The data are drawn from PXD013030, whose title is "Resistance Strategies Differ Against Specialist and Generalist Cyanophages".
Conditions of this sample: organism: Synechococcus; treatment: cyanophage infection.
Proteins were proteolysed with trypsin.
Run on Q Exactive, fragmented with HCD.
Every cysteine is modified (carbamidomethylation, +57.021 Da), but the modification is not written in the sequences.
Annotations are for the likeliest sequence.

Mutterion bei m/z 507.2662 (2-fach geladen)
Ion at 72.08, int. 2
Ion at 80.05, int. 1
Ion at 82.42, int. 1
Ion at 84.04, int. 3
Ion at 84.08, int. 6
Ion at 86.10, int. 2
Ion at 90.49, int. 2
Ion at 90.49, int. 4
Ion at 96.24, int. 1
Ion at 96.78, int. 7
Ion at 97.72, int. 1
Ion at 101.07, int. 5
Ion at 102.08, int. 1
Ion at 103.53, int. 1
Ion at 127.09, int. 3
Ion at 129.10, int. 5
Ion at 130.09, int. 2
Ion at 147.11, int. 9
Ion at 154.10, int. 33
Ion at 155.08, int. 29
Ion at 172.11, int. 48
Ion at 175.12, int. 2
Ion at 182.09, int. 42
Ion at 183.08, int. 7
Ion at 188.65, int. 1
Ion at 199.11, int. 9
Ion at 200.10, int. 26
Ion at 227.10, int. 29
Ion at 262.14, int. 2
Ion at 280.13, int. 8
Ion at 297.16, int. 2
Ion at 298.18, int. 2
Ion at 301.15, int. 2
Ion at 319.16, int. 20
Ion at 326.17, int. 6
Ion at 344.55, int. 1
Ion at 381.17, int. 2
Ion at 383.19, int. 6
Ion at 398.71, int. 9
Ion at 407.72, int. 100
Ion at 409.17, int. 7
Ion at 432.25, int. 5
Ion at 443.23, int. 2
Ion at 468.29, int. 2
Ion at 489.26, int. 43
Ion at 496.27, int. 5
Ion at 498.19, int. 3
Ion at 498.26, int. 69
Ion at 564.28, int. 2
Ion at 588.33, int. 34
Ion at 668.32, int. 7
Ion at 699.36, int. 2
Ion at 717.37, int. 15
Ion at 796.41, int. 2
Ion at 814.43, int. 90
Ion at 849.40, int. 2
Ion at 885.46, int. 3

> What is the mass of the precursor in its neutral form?
Computed: 1012.518 Da. Method: (m/z − 1.00728) × 2.

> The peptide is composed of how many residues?
Number of residues: 10.

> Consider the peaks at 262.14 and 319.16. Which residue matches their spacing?
Taking the difference yields 57.02, in agreement with glycine (G), residue mass 57.02.

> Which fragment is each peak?
y(1)+ +K 147.11, y(2)+ +D 262.14, y(3)+ +G 319.16, y(4)+ +I 432.25, y(5)+ +G 489.26, y(6)+ +V 588.33, y(7)+ +E 717.37, y(8)+ +P 814.43, y(8)++ 407.72, y(9)+ +A 885.46, y(9)++ 443.23, b(2)+ +QA 200.10, y(1)-H2O+ 129.10, y(1)-NH3+ 130.09, y(3)-H2O+ 301.15, y(7)-H2O+ 699.36, y(8)-H2O+ 796.41, y(8)-H2O++ 398.71, b(2)-H2O+ 182.09, b(2)-NH3+ 183.08, b(3)-NH3+ 280.13, b(4)-NH3+ 409.17, b(6)-H2O+ 564.28, b(9)-H2O+ 849.40, a(1)+ 101.07, a(2)+ 172.11, prec-H2O++ 498.26, int. PE-CO 199.11, int. PE 227.10, int. PEV 326.17, int. PEVG 383.19, int. PEVGI 496.27, imm V 72.08, imm E-H2O 84.04, imm K-NH3 84.08, imm L/I 86.10, a(1)+ M+1 102.08

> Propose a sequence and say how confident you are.
QAPEVGIGDK - 99%

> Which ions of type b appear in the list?
b2.

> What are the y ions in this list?
y1, y2, y3, y4, y5, y6, y7, y8 and y9.